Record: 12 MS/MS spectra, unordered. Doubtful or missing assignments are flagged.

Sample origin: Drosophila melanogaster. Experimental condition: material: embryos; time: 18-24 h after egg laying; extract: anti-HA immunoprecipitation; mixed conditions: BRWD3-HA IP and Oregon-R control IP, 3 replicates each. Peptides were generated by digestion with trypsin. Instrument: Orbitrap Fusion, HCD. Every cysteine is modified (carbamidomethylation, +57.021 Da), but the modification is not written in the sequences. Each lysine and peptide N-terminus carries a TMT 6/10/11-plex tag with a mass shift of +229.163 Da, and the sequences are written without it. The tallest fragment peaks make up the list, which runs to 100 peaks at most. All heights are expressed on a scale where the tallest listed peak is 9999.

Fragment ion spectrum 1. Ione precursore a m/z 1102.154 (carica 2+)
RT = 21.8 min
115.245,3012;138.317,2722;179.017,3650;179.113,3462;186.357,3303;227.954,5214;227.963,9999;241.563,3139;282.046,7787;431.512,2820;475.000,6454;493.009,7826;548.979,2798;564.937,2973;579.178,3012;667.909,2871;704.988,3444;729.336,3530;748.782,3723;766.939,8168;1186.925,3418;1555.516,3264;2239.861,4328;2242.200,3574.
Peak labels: no ion series assigned
Peptide: not identified
Neutral mass: 2202.293 Da

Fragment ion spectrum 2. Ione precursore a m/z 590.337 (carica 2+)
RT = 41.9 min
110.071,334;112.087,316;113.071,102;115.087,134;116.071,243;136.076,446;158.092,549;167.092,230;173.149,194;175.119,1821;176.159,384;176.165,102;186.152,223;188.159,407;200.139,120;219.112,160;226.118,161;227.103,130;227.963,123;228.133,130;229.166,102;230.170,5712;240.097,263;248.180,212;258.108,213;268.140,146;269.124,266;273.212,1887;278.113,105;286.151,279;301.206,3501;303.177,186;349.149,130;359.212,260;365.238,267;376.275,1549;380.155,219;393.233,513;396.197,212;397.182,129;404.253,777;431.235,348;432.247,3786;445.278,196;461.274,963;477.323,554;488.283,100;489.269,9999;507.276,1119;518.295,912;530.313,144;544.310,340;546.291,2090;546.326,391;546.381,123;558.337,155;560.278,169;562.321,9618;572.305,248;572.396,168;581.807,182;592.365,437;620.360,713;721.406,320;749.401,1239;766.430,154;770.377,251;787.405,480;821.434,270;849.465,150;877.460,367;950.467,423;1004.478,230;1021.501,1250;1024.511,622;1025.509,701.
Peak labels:
ion	m/z
y1	175.119
y2	303.177
b1	301.206
b4	721.406
y1-17	158.092
y2-17	286.151
a1	273.212
Imm-H	110.071
Imm-R-17	112.087
cleaved tag	230.170
Peptide: APWHRQR, probability 25%; or ATQYGAIAR, probability 15%
Neutral mass: 1178.659 Da

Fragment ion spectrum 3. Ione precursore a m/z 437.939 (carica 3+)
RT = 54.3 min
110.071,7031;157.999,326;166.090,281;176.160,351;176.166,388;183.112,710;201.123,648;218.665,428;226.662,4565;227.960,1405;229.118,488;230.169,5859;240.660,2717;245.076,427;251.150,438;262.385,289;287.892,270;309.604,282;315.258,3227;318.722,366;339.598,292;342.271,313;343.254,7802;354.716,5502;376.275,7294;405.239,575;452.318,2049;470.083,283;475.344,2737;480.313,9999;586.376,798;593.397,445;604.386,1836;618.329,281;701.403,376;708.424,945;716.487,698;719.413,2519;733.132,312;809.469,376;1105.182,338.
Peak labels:
ion	m/z
y1	376.275
y2	475.344
y3	604.386
y4	719.413
b1	343.254
b2	480.313
b2^2	240.660
b3	593.397
b4	708.424
b4^2	354.716
y3-18	586.376
y4-18	701.403
a1	315.258
a2	452.318
internal LD-28	201.123
internal LD	229.118
internal DE	245.076
internal HL	251.150
Imm-H	110.071
cleaved tag	230.169
Peptide: IHLDEVK, probability 90%
Calculated monoisotopic mass: 1310.7964 Da | Neutral mass: 1310.795 Da

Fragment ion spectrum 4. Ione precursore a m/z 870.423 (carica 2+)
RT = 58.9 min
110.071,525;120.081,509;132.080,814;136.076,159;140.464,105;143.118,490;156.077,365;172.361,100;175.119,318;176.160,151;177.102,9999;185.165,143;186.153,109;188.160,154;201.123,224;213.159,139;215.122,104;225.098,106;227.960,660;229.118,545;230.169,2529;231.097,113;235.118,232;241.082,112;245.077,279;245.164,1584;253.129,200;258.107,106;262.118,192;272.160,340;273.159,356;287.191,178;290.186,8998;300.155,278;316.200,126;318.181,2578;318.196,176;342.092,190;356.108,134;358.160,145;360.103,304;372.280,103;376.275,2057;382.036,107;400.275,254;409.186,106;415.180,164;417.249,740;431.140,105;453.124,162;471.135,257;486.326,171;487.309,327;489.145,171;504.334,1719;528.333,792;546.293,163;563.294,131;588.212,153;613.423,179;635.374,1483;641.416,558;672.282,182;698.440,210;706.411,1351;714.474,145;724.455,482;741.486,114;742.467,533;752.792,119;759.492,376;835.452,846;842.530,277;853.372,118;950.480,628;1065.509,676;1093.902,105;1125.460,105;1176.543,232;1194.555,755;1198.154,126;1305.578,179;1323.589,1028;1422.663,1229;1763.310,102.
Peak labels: no ion series assigned
Peptide: unidentified
Neutral mass: 1738.831 Da

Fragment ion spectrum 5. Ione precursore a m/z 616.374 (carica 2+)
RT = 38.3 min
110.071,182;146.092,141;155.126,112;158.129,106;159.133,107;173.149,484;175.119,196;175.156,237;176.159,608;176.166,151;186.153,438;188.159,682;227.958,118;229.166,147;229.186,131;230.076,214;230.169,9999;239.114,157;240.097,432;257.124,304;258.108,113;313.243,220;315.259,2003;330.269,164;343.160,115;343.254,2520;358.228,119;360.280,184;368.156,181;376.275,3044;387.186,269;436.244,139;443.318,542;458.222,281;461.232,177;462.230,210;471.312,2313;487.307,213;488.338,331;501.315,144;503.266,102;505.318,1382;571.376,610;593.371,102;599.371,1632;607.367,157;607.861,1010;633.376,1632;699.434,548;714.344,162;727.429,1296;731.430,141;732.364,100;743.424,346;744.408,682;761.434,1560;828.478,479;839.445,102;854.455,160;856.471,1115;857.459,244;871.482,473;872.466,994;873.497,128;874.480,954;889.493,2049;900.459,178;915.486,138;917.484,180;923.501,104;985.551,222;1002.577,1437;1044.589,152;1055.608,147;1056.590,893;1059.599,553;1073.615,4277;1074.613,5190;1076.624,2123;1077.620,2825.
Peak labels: no ion series assigned
Peptide: none found
Neutral mass: 1230.733 Da

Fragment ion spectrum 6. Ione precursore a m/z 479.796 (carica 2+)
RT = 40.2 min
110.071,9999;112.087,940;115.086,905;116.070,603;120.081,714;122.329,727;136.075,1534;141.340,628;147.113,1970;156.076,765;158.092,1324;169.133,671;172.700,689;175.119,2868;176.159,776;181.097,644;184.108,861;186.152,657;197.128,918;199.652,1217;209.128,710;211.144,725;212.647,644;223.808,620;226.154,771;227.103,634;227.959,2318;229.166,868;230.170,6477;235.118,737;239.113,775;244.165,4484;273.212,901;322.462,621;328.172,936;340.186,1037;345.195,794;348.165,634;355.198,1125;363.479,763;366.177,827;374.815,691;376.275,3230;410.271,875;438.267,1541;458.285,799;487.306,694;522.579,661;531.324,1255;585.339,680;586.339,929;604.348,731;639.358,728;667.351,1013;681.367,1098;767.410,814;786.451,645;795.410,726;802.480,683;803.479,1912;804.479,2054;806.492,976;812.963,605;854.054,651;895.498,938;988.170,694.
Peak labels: no ion series assigned
Peptide: no peptide assigned
Neutral mass: 957.577 Da

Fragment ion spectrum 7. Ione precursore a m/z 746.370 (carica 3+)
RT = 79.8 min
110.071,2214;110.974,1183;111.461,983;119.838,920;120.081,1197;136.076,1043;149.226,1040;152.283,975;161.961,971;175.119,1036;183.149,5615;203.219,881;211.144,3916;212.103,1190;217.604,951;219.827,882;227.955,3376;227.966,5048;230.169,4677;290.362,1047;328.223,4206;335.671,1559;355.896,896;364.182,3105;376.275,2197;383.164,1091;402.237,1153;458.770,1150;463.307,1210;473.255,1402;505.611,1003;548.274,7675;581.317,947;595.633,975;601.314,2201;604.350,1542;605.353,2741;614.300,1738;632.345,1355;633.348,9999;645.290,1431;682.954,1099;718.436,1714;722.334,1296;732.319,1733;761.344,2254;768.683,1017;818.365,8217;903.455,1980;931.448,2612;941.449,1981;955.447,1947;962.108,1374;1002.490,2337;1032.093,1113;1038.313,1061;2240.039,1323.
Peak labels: no ion series assigned
Peptide: not identified
Neutral mass: 2236.088 Da

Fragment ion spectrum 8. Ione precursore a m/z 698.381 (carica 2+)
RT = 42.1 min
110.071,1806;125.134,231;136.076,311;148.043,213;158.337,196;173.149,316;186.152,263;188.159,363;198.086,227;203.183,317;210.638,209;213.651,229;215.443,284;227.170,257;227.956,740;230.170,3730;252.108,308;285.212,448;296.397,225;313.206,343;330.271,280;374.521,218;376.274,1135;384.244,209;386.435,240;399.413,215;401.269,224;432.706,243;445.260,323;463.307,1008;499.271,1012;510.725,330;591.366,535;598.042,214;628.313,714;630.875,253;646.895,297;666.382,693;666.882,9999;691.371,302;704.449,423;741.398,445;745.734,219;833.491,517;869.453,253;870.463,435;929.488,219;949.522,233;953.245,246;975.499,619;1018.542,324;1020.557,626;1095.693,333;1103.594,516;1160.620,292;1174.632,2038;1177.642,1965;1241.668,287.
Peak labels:
ion	m/z
y1	376.274
y2	463.307
y3	591.366
y4	704.449
y5	833.491
b2-64	384.244
b3-64	499.271
b4-64	628.313
b5-64	741.398
b6-64	869.453
prec-64^2	666.382
cleaved tag	230.170
Peptide: M[Oxidation]ADELQSK, probability 85%
Calculated monoisotopic mass: 1394.7481 Da | Neutral mass: 1394.747 Da

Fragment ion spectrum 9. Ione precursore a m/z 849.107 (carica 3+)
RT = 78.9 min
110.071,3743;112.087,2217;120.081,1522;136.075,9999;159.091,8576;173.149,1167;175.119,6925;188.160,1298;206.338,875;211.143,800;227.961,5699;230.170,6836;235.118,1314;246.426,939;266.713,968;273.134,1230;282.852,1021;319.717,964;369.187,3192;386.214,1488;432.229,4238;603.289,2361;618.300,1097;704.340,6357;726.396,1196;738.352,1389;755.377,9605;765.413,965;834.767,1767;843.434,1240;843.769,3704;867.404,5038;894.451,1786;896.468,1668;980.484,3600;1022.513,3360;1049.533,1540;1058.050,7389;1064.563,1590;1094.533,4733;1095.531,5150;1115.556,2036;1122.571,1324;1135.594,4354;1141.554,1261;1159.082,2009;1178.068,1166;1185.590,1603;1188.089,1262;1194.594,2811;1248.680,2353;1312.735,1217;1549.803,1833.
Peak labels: no ion series assigned
Peptide: unidentified
Neutral mass: 2544.299 Da

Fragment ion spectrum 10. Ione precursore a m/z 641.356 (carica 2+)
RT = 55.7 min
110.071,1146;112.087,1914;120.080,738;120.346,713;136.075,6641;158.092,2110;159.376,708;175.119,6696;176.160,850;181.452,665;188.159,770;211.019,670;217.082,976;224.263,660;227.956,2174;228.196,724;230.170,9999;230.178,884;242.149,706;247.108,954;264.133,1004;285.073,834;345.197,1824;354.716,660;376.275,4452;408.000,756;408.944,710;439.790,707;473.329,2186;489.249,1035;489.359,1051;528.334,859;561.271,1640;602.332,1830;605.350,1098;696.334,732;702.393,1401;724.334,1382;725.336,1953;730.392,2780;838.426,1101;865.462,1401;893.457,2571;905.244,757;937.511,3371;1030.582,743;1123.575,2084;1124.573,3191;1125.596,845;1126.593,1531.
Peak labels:
ion	m/z
y1	175.119
y8	937.511
b1	345.197
b3	489.249
b4	602.332
b5	730.392
b6	893.457
y1-17	158.092
a5	702.393
a6	865.462
Imm-R-17	112.087
Imm-Y	136.075
cleaved tag	230.170
Peptide: DSGLQYLTR, probability 75%
Neutral mass: 1280.697 Da

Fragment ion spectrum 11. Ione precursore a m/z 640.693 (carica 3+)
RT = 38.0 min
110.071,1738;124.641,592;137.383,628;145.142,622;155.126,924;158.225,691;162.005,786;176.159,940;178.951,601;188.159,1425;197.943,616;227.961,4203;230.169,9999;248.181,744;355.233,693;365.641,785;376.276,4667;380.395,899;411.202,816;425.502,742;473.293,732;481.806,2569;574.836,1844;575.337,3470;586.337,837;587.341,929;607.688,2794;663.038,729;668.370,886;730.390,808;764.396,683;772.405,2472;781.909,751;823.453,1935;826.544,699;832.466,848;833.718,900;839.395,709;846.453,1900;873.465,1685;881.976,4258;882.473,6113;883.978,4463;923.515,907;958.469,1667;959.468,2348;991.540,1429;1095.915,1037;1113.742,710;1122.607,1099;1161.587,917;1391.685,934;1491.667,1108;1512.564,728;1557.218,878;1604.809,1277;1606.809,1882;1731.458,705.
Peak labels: no ion series assigned
Peptide: unknown
Neutral mass: 1919.057 Da

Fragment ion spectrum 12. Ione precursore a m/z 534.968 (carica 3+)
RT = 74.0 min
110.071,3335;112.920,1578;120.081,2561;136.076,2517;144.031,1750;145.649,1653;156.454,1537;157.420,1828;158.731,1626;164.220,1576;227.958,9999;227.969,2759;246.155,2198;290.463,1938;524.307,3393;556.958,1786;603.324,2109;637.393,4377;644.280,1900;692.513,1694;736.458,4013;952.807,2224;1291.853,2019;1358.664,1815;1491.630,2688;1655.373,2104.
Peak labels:
ion	m/z
y2	246.155
b2	524.307
b3	637.393
b4	736.458
Imm-H	110.071
Imm-F	120.081
Peptide: FFLVIQNHEAR, probability 50%
Neutral mass: 1601.882 Da